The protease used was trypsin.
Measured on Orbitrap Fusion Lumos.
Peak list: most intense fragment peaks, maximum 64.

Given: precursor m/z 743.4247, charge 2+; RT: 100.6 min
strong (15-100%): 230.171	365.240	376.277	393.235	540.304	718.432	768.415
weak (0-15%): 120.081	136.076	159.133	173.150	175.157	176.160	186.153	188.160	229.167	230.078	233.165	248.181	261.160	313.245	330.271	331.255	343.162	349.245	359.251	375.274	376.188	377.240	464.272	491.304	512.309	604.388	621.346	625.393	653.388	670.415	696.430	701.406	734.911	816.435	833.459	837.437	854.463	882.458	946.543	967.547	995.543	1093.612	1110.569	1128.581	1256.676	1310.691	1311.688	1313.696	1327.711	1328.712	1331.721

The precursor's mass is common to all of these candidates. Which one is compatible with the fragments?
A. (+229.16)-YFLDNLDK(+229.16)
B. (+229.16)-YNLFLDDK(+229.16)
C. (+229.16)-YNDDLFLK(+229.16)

A: (+229.16)-YFLDNLDK(+229.16).

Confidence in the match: 99%
Interpreted peaks:
- 120.081: imm F
- 136.076: imm Y
- 230.078: int. DN
- 230.171: cleaved tag
- 233.165: int. FL-28
- 261.160: int. FL
- 343.162: int. LDN
- 359.251: y1-17
- 365.240: a1
- 376.188: int. FLD
- 376.277: y1
- 393.235: b1
- 491.304: y2
- 512.309: a2
- 540.304: b2
- 604.388: y3
- 625.393: a3
- 653.388: b3
- 701.406: y4-17
- 718.432: y4
- 734.911: parent-17^2
- 768.415: b4
- 816.435: y5-17
- 833.459: y5
- 854.463: a5
- 882.458: b5
- 946.543: y6
- 967.547: a6
- 995.543: b6
- 1093.612: y7
- 1110.569: b7